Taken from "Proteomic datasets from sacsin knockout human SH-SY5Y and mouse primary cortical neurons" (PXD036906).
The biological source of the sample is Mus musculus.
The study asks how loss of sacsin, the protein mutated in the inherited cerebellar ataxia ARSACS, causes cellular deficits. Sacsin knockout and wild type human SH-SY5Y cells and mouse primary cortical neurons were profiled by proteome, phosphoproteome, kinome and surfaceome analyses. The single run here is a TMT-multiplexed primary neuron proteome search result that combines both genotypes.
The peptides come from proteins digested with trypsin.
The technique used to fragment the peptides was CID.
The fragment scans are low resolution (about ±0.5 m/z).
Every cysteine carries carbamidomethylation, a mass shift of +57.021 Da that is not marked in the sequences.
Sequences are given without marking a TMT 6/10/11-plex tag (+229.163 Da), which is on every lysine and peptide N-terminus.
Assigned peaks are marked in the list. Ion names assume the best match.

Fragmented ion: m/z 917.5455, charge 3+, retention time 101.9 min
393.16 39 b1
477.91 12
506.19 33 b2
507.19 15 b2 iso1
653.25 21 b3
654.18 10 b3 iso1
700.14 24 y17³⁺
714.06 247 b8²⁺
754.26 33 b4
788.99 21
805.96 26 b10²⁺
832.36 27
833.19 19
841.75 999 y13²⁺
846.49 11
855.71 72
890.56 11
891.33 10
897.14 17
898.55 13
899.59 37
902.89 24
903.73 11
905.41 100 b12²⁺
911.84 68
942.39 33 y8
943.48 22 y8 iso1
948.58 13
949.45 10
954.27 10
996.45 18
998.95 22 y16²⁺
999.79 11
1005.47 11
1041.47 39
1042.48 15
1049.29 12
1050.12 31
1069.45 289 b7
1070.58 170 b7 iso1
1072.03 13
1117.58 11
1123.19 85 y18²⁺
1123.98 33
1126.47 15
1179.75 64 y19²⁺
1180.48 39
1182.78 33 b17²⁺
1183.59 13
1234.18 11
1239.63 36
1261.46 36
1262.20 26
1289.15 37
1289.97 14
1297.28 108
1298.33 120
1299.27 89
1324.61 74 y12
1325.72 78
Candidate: YIFTSLDKPSVVSLQNLIVR
Posterior probability: 0.99
Modified residues: only the fixed ones | Share of listed intensity explained: 66% | Backbone bonds with an ion: 9 of 19 | From protein: Rho guanine nucleotide exchange factor 2 (Arhgef2, Q60875) | Taxon: Mus musculus | Neutral mass: 2749.615 Da | Stretches of unproven order: S5-D7, P9-S10, S13-L17, I18-R20